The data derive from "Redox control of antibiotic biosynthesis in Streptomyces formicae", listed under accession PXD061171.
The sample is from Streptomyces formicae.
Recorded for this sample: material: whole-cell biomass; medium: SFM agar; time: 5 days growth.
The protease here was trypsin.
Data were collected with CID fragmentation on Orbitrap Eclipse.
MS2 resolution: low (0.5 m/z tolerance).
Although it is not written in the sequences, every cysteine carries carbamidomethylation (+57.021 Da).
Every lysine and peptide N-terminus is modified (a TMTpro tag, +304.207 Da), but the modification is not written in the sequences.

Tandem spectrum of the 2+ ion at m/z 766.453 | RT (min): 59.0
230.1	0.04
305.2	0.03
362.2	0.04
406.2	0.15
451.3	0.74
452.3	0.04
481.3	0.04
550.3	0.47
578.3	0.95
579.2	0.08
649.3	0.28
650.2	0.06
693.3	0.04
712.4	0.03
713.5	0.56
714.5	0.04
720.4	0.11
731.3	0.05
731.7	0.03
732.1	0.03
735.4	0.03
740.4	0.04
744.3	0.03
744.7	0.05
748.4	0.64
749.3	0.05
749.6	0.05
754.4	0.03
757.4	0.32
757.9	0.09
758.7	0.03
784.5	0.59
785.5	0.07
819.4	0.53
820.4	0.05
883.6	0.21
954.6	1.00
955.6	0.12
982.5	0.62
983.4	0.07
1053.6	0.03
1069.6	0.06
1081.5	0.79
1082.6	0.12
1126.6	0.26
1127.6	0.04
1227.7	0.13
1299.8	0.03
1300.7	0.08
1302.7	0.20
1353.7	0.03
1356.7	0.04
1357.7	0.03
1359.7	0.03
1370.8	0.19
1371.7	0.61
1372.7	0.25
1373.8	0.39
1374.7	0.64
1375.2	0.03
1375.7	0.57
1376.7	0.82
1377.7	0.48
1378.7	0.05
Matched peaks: 954.6 -> y(6) | 578.3 -> b(3) | 1081.5 -> b(8) | 451.3 -> y(1) | 748.4 -> b(5) | 982.5 -> b(7) | 784.5 -> y(4) | 713.5 -> y(3) | 819.4 -> b(6) | 550.3 -> y(2) or a(3) | 757.4 -> precursor-H2O++ | 649.3 -> b(4) | 1126.6 -> y(8) | 883.6 -> y(5) | 406.2 -> b(1) | 955.6 -> y(6) isotope | 1082.6 -> b(8) isotope | 720.4 -> a(5) | 579.2 -> b(3) isotope | 983.4 -> b(7) isotope | 785.5 -> y(4) isotope | 650.2 -> b(4) isotope | 1069.6 -> y(7) | 820.4 -> b(6) isotope | 749.3 -> b(5) isotope | 731.3 -> b(5)-NH3 | 714.5 -> y(3) isotope | 1127.6 -> y(8) isotope | 452.3 -> y(1) isotope | 1053.6 -> a(8)
Peptide: TGDAVAYVK
Confidence in the match: almost certain, 99%
Next best: none
Formula: C57[13C]14H116N12[15N]4O20; Bond coverage: 8 of 8; Taxon: Streptomyces formicae